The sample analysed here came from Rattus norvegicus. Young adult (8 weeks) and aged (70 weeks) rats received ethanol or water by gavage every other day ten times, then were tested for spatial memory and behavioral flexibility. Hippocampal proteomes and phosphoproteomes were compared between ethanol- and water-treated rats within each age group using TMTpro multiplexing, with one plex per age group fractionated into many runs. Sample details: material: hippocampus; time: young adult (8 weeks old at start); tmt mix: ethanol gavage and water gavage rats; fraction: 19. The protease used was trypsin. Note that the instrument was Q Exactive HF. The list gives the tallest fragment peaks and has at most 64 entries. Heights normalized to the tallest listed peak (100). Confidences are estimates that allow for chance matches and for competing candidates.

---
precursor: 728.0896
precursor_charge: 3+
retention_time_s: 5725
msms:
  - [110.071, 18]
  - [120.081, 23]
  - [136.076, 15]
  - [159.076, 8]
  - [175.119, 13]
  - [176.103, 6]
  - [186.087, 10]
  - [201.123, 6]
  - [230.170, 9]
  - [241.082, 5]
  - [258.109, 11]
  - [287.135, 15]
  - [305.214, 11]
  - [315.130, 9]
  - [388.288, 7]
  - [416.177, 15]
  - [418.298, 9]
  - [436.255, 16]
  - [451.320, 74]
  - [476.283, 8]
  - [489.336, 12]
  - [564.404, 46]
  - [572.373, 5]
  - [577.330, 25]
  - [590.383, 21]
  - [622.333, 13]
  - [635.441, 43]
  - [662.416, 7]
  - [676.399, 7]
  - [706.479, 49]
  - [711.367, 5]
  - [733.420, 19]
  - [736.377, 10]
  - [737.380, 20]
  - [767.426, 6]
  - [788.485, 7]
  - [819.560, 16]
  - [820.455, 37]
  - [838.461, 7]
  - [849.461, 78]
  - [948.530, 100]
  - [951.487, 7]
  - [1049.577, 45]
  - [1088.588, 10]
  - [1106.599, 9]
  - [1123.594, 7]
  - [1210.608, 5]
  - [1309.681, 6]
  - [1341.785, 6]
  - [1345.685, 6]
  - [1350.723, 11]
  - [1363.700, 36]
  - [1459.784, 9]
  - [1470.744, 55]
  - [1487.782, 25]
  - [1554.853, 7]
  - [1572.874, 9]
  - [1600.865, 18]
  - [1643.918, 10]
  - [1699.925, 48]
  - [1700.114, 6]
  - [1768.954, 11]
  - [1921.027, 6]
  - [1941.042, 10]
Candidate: [+304.2071]-MWNLVTGQEIAALK[+304.2071]
ID confidence: 99%
Molecular formula: C87[13C]14H166N20[15N]4O26S
Theoretical neutral mass: 2181.2477 Da
Precursor error: -0.3 ppm
Matched intensity: 54%
Bond coverage: 12 of 13
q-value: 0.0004
Measured neutral mass: 2181.247 Da
Order not shown by the fragments: Q8-E9
Explained peaks: 159.08 -> internal TG; 186.09 -> internal GQ; 201.12 -> internal VT; 258.11 -> internal QE; 287.14 -> internal TGQ; 305.21 -> cleaved tag; 315.13 -> internal GQE; 416.18 -> internal TGQE; 436.26 -> b1+; 451.32 -> y1+; 564.40 -> y2+; 622.33 -> b2+; 635.44 -> y3+; 706.48 -> y4+; 736.38 -> b3+; 819.56 -> y5+; 849.46 -> b4+; 948.53 -> b5+; 1049.58 -> b6+; 1088.59 -> b7-H2O+; 1106.60 -> b7+; 1345.69 -> b9-H2O+; 1363.70 -> b9+
Apparently also in the isolation window: [+304.2071]-LATPTYGDLNHLVSATMSGVTTSLR (4+, m/z 728.14): 175.12 -> y1+; 476.28 -> y4+; 489.34 -> b2+; 577.33 -> y5+; 590.38 -> b3+; 676.40 -> y6+; 733.42 -> y7+; 788.49 -> b5+; 820.46 -> y8+; 951.49 -> y9+; 1123.59 -> b8+; 1210.61 -> y12+; 1309.68 -> y13+; 1350.72 -> b10+; 1487.78 -> b11+; 1600.87 -> b12+; 1699.93 -> b13+